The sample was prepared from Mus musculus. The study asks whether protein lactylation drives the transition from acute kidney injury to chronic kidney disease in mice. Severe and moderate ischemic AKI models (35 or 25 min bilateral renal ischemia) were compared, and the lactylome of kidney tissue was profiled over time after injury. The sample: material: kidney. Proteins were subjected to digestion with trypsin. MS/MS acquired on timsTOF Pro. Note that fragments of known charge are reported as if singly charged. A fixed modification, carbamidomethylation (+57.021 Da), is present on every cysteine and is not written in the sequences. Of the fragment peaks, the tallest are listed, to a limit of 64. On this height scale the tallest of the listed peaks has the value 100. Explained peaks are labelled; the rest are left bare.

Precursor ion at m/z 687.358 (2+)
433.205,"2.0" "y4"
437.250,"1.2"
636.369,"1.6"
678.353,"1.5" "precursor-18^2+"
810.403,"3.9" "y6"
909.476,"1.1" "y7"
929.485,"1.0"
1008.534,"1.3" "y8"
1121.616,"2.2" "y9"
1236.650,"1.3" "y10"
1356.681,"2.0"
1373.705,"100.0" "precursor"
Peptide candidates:
#1 HDLVVYK(+86.04)GDNK | 0.35
Neutral mass: 1372.701 Da